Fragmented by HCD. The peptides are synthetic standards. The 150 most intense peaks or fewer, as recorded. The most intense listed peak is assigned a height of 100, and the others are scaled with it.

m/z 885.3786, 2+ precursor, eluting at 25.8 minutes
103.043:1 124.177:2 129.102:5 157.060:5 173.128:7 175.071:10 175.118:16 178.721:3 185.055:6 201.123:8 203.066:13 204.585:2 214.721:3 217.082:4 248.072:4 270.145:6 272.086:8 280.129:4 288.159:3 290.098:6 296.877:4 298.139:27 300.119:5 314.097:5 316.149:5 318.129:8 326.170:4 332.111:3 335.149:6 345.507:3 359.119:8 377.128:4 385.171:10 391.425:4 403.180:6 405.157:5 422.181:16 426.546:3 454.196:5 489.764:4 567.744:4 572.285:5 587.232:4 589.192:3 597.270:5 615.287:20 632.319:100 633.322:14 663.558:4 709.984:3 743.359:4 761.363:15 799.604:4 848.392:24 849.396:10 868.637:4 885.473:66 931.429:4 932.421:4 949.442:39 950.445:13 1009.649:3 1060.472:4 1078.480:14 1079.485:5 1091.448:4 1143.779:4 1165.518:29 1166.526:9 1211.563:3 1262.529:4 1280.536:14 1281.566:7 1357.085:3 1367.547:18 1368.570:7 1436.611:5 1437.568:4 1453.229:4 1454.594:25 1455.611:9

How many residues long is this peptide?
Residue count: 16.

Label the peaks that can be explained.
173.128: internal-SI-CO, 175.071: a2, 175.118: y1, 185.055: b2-H2O, 201.123: internal-SI, 203.066: b2, 217.082: internal-SE, 248.072: internal-SC(cam), 272.086: internal-SSD-H2O, 288.159: a3, 290.098: internal-SSD, 298.139: b3-H2O, 300.119: internal-SET-H2O, 316.149: b3, 318.129: internal-SET, 335.149: y2, 377.128: internal-SSDS, 385.171: b4-H2O, 403.180: b4, 405.157: y3-NH3, 422.181: y3, 587.232: b6-H2O, 615.287: y5-NH3, 632.319: y5, 633.322: y5 13C, 743.359: y6-H2O, 761.363: y6, 848.392: y7, 849.396: y7 13C, 931.429: y8-H2O, 932.421: y8-NH3, 949.442: y8, 950.445: y8 13C, 1060.472: y9-H2O, 1078.480: y9, 1079.485: y9 13C, 1165.518: y10, 1166.526: y10 13C, 1262.529: y11-H2O, 1280.536: y11, 1436.611: y13-H2O, 1437.568: y13-NH3, 1454.594: y13

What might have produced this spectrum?
DSISSDSETSEPLSC(cam)R
Conf.: 99%

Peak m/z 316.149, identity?
For m/z 316.149, the assignment is b3: the first 3 residues (DSI), charge 1+.